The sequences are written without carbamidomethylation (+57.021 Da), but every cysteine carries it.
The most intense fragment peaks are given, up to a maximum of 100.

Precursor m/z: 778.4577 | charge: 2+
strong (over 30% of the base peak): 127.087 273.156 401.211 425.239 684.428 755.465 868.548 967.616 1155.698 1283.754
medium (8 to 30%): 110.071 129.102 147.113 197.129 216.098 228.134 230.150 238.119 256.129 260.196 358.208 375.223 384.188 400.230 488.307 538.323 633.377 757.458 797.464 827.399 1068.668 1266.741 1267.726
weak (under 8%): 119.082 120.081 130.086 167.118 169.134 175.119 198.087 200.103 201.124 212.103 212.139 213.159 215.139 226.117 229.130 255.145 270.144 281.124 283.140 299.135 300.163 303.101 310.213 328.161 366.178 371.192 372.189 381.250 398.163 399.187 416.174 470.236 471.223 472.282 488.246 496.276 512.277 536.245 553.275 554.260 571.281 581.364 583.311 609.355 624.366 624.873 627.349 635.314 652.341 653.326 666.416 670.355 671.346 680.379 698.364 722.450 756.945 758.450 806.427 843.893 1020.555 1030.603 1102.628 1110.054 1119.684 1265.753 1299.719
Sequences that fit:
#1 TK[Carbamyl]QSTVLAPVIDLK [more likely than not, 75%]
#2 [Carbamyl]-TKQSTVLAPVIDLK [less likely, 25%]
Same sequence; the site is what is uncertain.
Organism: Homo sapiens
Precursor neutral mass: 1554.901 Da
Peak identities (first sequence):
m/z 147.113: y1 +K
m/z 260.196: y2 +L
m/z 375.223: y3 +D
m/z 488.307: y4 +I
m/z 684.428: y6 +PV
m/z 755.465: y7 +A
m/z 868.548: y8 +L
m/z 967.616: y9 +V
m/z 1068.668: y10 +T
m/z 1155.698: y11 +S
m/z 1283.754: y12 +Q
m/z 273.156: b2 +TK[Carbamyl]
m/z 401.211: b3 +Q
m/z 488.246: b4 +S
m/z 129.102: y1-H2O
m/z 130.086: y1-NH3
m/z 666.416: y6-H2O
m/z 1265.753: y12-H2O
m/z 633.377: y12-H2O^2
m/z 255.145: b2-H2O
m/z 256.129: b2-NH3
m/z 384.188: b3-NH3
m/z 470.236: b4-H2O
m/z 471.223: b4-NH3
m/z 571.281: b5-H2O
m/z 670.355: b6-H2O
m/z 169.134: PV-CO internal
m/z 197.129: PV internal
m/z 198.087: QS-H2O internal
m/z 201.124: TV internal
m/z 213.159: VL internal
m/z 216.098: QS internal
m/z 310.213: PVI internal
m/z 381.250: VLAP internal
m/z 425.239: PVID internal
m/z 538.323: PVIDL internal

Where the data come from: The biological source of the sample is Homo sapiens. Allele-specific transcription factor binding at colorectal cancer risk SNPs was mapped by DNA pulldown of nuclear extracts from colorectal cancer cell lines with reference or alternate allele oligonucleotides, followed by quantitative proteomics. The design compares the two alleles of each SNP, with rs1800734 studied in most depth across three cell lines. The sample: strain: LoVo. Digested with trypsin. Peptide fragmentation: HCD.